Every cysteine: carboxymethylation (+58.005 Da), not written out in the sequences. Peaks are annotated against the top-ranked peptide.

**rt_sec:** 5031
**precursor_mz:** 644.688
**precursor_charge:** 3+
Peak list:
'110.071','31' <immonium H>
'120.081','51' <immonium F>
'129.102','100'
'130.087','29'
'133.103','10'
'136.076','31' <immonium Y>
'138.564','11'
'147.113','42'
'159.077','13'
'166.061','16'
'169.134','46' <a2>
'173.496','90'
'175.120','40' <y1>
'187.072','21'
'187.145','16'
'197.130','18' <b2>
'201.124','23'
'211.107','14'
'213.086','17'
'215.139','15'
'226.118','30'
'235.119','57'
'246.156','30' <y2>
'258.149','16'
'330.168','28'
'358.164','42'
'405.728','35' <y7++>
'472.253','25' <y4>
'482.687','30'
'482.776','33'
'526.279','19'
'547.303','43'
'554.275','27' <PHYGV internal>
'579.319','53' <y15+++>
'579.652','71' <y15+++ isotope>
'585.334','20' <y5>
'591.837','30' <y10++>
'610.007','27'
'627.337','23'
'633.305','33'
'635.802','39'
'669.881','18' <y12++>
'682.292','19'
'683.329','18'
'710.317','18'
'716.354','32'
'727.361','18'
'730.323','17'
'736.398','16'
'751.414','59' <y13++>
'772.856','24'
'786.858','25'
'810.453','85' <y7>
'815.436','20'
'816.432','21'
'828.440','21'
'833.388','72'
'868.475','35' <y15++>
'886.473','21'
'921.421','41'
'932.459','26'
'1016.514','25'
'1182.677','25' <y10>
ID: PVPHYGVPFKPQIPEAR
Confidence: very high, 99%
Calculated monoisotopic mass: 1931.0418 Da
Cleavages seen: 9 of 16
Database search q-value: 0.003
Protein match: Targeting protein for Xklp2 (TPX2, Q9ULW0)
Position in protein: 515-531
Organism: Homo sapiens
Observed mass: 1931.042 Da
Peptide ends: one end was not made by the enzyme

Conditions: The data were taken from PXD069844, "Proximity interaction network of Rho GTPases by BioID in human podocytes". Sample from Homo sapiens. Sample details: material: immortalized podocytes, streptavidin pulldown; treatment: BioID bait Cdc42; genotype: wild type. Enzyme: trypsin. Acquisition was done on Orbitrap Fusion.